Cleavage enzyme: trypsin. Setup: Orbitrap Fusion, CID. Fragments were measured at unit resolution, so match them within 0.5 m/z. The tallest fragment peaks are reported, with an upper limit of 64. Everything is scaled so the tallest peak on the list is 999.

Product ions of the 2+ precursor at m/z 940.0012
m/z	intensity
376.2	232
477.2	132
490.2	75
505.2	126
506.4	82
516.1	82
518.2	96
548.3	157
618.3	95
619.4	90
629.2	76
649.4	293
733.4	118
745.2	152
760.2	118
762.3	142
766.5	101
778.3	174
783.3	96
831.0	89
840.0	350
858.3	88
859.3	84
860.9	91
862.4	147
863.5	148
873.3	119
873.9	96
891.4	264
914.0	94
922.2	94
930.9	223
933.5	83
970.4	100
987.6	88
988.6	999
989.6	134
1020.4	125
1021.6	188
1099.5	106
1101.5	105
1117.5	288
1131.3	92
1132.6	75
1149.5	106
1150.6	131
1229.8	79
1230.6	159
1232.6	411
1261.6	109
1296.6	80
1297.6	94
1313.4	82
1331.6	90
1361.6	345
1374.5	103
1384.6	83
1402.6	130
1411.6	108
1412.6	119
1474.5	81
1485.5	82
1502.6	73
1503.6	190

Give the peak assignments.
376.2	y_1
477.2	y_2
548.3	y_3
649.4	y_4
778.3	y_5
988.6	y_7
1117.5	y_8
1232.6	y_9
1361.6	y_10
766.5	y_12++
840.0	y_13++
518.2	b_5
762.3	b_7
891.4	b_8
1101.5	b_10
1230.6	b_11
1331.6	b_12
1402.6	b_13
1503.6	b_14
629.2	b_6-H2O
873.3	b_8-H2O
970.4	b_9-H2O
1384.6	b_13-H2O
490.2	a_5
930.9	p-H2O++
989.6	y_7 iso1

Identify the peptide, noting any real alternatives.
#1 LSFGLEDEPLETATK[+229.1629] (near certain, 99%)

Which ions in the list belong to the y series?
y1, y2, y3, y4, y5, y7, y8, y9, y10, y12 and y13.

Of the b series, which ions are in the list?
b5, b7, b8, b10, b11, b12, b13 and b14.

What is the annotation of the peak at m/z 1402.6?
m/z 1402.6 is identified as b_13, representing the first 13 residues (LSFGLEDEPLETA), charge 1+.